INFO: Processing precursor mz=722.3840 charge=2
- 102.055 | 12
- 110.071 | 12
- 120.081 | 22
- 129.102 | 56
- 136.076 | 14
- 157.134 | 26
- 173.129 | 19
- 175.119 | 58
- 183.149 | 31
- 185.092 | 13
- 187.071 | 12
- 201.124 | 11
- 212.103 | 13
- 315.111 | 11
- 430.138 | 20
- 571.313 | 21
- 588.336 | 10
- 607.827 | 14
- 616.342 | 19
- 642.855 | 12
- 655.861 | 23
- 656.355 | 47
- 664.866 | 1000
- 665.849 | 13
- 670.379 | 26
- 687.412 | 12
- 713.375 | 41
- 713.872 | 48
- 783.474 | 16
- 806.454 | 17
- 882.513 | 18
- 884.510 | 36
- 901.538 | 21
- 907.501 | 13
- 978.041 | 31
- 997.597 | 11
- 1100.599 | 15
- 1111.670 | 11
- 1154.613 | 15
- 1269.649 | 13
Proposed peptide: DPNCLTIVWARR, probability 0.99
Modified residues: none
Formula: C63H102N20O17S
Calculated mass: 1442.7453 Da
Explained intensity: 81%
Precursor neutral mass: 1442.753 Da
Specificity: one end was not made by the enzyme
What each peak is: y1 = 175.119, a2 = 185.092, int(PN) = 212.103, int(PNC) = 315.111, b4 = 430.138, y4-NH3 = 571.313, y4 = 588.336, y10-NH3++ = 607.827, y10++ = 616.342, y11-H2O++ = 655.861, y11-NH3++ = 656.355, y11++ = 664.866, y5-NH3 = 670.379, y5 = 687.412, precursor-H2O++ = 713.375, precursor-NH3++ = 713.872, y6-NH3 = 783.474, y7-NH3 = 884.510, y7 = 901.538, y8-NH3 = 997.597, y9-NH3 = 1100.599, b11 = 1269.649

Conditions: organism=Akkermansia muciniphila ATCC BAA-835. The sample: strain: MucT (ATCC BAA-835); material: cells; medium: basal medium; treatment: vehicle control; time: 21 h. For digestion, trypsin was used. Run on Orbitrap Exploris 480, fragmented with HCD.